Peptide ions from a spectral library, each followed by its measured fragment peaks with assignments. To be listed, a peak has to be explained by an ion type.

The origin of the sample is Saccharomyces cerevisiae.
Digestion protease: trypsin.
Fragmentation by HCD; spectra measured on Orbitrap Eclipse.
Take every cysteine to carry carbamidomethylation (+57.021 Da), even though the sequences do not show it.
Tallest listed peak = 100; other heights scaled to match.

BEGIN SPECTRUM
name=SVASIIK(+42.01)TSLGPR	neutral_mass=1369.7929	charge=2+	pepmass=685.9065
(126.0915,13.5%) [K(ac)-NH3 immonium]
(159.0767,2.9%) [int AS]
(159.1130,47.1%) [a2]
(173.1288,4.7%) [int SI-CO]
(175.1194,6.5%) [y1]
(187.1081,34.9%) [b2]
(199.1809,4.2%) [int II-CO]
(201.1237,4.2%) [int SI]
(227.1760,3.5%) [int II]
(240.1348,2.2%) [b3-H2O]
(254.1504,11.5%) [int K(+42.01)T-H2O]
(258.1454,18.5%) [b3]
(268.1662,2.2%) [int LGP]
(272.1605,2.4%) [int K(+42.01)T]
(272.1727,5.1%) [y2]
(284.1978,5.1%) [int IK(+42.01)]
(327.1670,32.9%) [b4-H2O]
(329.1938,21.8%) [y3]
(345.1776,14.0%) [b4]
(367.2354,2.2%) [int IK(+42.01)T-H2O]
(385.2450,4.0%) [int IK(+42.01)T]
(400.7355,3.4%) [y7^2]
(430.2672,5.1%) [a5]
(440.2512,18.3%) [b5-H2O]
(442.2776,7.1%) [y4]
(457.2778,9.3%) [y8^2]
(458.2614,3.5%) [b5]
(529.3101,16.4%) [y5]
(553.3359,2.3%) [b6-H2O]
(630.3578,46.6%) [y6]
(782.4538,2.2%) [y7-H2O]
(800.4633,68.9%) [y7]
(895.5348,2.5%) [y8-H2O]
(913.5470,100.0%) [y8]
(1026.6310,22.0%) [y9]
(1095.6522,2.2%) [y10-H2O]
(1113.6631,30.4%) [y10]
(1166.6865,2.1%) [y11-H2O]
(1184.6996,30.7%) [y11]
END SPECTRUM
Confidence: 99%

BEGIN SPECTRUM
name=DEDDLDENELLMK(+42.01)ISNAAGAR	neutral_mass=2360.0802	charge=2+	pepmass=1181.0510
(175.1196,18.7%) [y1]
(201.1238,8.8%) [int IS]
(217.0827,20.6%) [a2]
(245.0774,20.7%) [b2]
(303.1785,15.8%) [y3]
(357.1778,7.3%) [int NEL]
(360.1046,19.5%) [b3]
(374.2155,17.5%) [y4]
(415.2399,8.6%) [int LMK(+42.01)]
(445.2532,24.6%) [y5]
(457.1192,7.0%) [b4-H2O]
(459.1736,10.4%) [int DDLD]
(475.1318,37.8%) [b4]
(559.2968,19.4%) [y6]
(560.2215,9.6%) [a5]
(570.2054,8.1%) [b5-H2O]
(588.2161,12.3%) [b5]
(646.3284,96.1%) [y7]
(703.2448,12.1%) [b6]
(759.4111,63.3%) [y8]
(814.2745,9.3%) [b7-H2O]
(929.5167,74.4%) [y9]
(1058.3485,10.7%) [b9-NH3]
(1060.5573,98.8%) [y10]
(1075.3717,18.4%) [b9]
(1173.6422,100.0%) [y11]
(1286.7252,55.2%) [y12]
(1415.7687,26.8%) [y13]
(1512.7886,8.2%) [y14-NH3]
(1529.8112,29.4%) [y14]
(1658.8455,21.1%) [y15]
(1773.8834,30.4%) [y16]
END SPECTRUM
Confidence: 99%

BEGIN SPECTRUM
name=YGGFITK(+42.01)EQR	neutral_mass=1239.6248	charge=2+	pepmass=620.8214
(120.0809,15.6%) [F immonium]
(126.0915,20.9%) [K(ac)-NH3 immonium]
(136.0759,48.8%) [Y immonium]
(175.1195,13.4%) [y1]
(177.1027,7.4%) [int GF-CO]
(193.0976,6.3%) [a2]
(205.0975,2.7%) [int GF]
(221.0929,20.5%) [b2]
(262.1192,6.5%) [int GGF]
(272.1615,2.8%) [int TK(+42.01)]
(278.1145,34.3%) [b3]
(303.1786,13.4%) [y2]
(352.1913,2.9%) [y5^2]
(375.2036,3.5%) [int GGFI]
(397.1879,37.8%) [a4]
(408.7336,3.9%) [y6^2]
(425.1830,12.3%) [b4]
(432.2213,9.8%) [y3]
(602.3275,23.2%) [y4]
(685.3638,3.0%) [y5-H2O]
(686.3503,2.7%) [y5-NH3]
(703.3748,100.0%) [y5]
(798.4451,2.7%) [y6-H2O]
(816.4588,64.9%) [y6]
(963.5267,13.7%) [y7]
(1020.5482,24.3%) [y8]
(1077.5703,38.2%) [y9]
END SPECTRUM
Confidence: 99%

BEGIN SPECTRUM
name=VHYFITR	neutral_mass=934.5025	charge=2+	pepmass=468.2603
(110.0714,50.5%) [H immonium]
(120.0810,10.9%) [F immonium]
(136.0760,30.0%) [Y immonium]
(158.0930,7.5%) [y1-NH3]
(175.1196,41.6%) [y1]
(209.1404,17.9%) [a2]
(237.1355,39.2%) [b2]
(259.1411,10.7%) [y2-NH3]
(389.2519,5.8%) [y3]
(400.1987,6.4%) [b3]
(418.7255,34.2%) [y6^2]
(536.3209,38.6%) [y4]
(699.3839,100.0%) [y5]
END SPECTRUM
Confidence: 99%

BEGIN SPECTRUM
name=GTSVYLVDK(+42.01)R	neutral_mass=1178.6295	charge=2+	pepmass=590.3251
(126.0916,21.7%) [K(ac)-NH3 immonium]
(131.0818,3.9%) [a2]
(136.0760,13.6%) [Y immonium]
(141.0663,2.8%) [b2-H2O]
(143.1182,2.7%) [K(ac) immonium]
(159.0768,5.1%) [b2]
(159.1132,10.4%) [int SV-CO]
(175.1196,11.5%) [y1]
(187.1083,3.7%) [int SV]
(228.0989,26.4%) [b3-H2O]
(235.1450,2.6%) [int VY-CO]
(246.1096,3.2%) [b3]
(249.1606,4.8%) [int YL-CO]
(263.1403,3.3%) [int VY]
(277.1560,4.5%) [int YL]
(317.1832,5.2%) [a4]
(327.1675,19.0%) [b4-H2O]
(332.1621,3.1%) [int SVY-H2O]
(345.1779,4.0%) [b4]
(345.2257,44.4%) [y2]
(350.1723,4.7%) [int SVY]
(443.2260,2.4%) [y3-NH3]
(460.2531,19.6%) [y3]
(490.2308,3.0%) [b5-H2O]
(559.3216,41.6%) [y4]
(672.4059,59.5%) [y5]
(835.4692,100.0%) [y6]
(934.5374,10.3%) [y7]
(1021.5696,12.2%) [y8]
END SPECTRUM
Confidence: 99%